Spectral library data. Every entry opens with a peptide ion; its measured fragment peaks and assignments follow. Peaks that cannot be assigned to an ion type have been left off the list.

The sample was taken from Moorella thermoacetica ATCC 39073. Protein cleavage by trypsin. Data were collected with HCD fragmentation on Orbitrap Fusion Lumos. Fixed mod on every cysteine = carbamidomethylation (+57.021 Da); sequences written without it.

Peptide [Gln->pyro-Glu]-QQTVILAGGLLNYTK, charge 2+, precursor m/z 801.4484
129.1025	9	y1-18
147.1131	9	y1
173.1289	14	int. TV-28
201.1234	9	int. TV
228.1342	14	int. LN
240.0981	18	b2
248.1612	11	y2
299.1725	8	int. LAGG
323.1355	55	b3-18
341.1458	64	b3
411.2242	15	y3
422.2036	57	b4-18
440.2144	100	b4
525.2625	25	y4
553.2993	49	b5
638.3502	15	y5
808.4565	12	y7
865.4792	55	y8
936.5115	54	y9
1049.6005	50	y10
1162.6877	28	y11
Assignment confidence: 99%

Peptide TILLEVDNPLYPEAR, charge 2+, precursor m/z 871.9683
136.0759	60	imm. Y
175.1195	63	y1
187.1443	64	a2
199.1813	22	int. IL-28
215.1391	82	b2
227.1756	23	int. IL
246.1560	34	y2
328.2231	42	b3
472.2531	100	y4
635.3212	33	y5
845.4501	73	y7
959.4965	62	y8
1074.5223	46	y9
1173.5919	41	y10
1302.6400	48	y11
1303.6479	55	y11 M+1
1415.7235	24	y12
Assignment confidence: 99%

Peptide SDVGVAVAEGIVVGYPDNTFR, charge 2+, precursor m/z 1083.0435
120.0812	33	imm. F
175.1188	70	y1
359.1557	26	b4
529.2582	32	b6
537.2775	51	y4
969.4463	76	y8
1068.5072	61	y9
1167.5806	91	y10
1337.6975	65	y12
1466.7443	46	y13
1537.7595	100	y14
1636.8374	29	y15
1707.8624	34	y16
Assignment confidence: 99%